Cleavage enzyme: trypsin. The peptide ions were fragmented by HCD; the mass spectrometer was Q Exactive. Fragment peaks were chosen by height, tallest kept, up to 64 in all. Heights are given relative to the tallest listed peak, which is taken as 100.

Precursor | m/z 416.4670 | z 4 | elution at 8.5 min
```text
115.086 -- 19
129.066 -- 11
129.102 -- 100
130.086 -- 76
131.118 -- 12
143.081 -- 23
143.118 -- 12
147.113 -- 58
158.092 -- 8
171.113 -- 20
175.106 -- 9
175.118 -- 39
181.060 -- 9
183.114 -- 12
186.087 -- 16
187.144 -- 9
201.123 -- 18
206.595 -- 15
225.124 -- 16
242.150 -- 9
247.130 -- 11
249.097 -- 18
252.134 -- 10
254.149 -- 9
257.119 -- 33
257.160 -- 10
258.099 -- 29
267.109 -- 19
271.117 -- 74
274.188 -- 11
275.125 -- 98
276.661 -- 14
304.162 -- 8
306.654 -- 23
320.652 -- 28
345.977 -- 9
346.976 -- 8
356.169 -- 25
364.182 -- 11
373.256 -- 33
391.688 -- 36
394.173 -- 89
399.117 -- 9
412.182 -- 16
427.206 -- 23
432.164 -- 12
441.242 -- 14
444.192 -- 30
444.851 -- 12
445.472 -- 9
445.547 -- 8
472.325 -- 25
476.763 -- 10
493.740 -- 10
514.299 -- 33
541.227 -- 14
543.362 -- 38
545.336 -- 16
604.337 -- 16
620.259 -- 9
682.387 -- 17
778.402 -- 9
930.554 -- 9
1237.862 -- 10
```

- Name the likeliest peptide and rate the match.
  HHHEVAAAQHELGVK
Probability: 0.99

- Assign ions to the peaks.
  - internal AA-28, 115.086
- y1-18, 129.102
- y1-17, 130.086
- internal AA, 143.081
- internal VA-28, 143.118
- y1, 147.113
- internal VA, 171.113
- b3(2+), 206.595
- internal VAA, 242.150
- a2, 247.130
- internal HE-18, 249.097
- internal HE, 267.109
- b4(2+), 271.117
- b2, 275.125
- b5(2+), 320.652
- b6(2+), 356.169
- b7(2+), 391.688
- b3-18, 394.173
- b3, 412.182
- b8(2+), 427.206
- y8(2+), 441.242
- y9(2+), 476.763
- b4, 541.227
- y6, 682.387